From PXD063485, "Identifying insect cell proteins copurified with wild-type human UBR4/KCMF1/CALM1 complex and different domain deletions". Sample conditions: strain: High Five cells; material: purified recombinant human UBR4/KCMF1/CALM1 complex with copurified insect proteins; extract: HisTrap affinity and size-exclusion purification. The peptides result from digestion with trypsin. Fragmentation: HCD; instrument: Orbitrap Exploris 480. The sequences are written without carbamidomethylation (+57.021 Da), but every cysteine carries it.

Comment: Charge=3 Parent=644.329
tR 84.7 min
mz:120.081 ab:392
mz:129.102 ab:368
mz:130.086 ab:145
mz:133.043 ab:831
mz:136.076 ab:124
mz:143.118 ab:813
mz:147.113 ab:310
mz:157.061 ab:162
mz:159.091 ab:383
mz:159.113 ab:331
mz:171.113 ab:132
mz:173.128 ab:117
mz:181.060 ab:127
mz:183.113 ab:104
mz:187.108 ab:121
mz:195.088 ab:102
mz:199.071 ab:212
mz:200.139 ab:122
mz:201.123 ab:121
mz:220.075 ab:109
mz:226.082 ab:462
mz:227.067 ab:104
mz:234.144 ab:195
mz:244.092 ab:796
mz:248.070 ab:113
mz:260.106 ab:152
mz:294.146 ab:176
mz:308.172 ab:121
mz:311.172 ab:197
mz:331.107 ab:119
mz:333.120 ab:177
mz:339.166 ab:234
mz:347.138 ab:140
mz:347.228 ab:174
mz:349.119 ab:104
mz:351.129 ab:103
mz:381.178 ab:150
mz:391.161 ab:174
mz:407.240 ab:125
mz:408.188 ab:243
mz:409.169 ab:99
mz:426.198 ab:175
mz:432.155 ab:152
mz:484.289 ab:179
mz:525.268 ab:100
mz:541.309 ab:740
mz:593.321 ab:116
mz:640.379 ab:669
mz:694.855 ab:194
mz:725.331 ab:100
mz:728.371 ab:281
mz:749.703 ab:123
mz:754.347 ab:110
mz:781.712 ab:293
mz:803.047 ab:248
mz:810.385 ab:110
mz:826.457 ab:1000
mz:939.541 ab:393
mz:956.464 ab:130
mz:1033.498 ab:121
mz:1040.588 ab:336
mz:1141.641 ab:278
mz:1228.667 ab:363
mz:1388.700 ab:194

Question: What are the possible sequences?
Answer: ENLSVCSTTLWVGHLSK
Chance of being right: 99%

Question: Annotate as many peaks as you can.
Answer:
ion	m/z
y1-H2O	129.102
y1-NH3	130.086
imm. C(cam)	133.043
y1	147.113
imm. W	159.091
internal SV-CO	159.113
internal LS-CO	173.128
internal LS-H2O	183.113
internal SV	187.108
internal GH	195.088
internal LS	201.123
internal CS-CO	220.075
b2-H2O	226.082
b2-NH3	227.067
y2	234.144
b2	244.092
internal CS	248.070
internal VC	260.106
internal GHL	308.172
internal CST-H2O	331.107
b3-H2O	339.166
internal SVC	347.138
y3	347.228
internal CST	349.119
internal VGHL	407.240
b4-H2O	426.198
y4	484.289
b5-H2O	525.268
y5	541.309
y6	640.379
y12++	694.855
y7	826.457
y8	939.541
y9	1040.588
y10	1141.641
y11	1228.667
y12	1388.700

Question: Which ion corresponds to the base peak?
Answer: The signal at m/z 826.457 is annotated y7: the last 7 residues (WVGHLSK), charge 1+.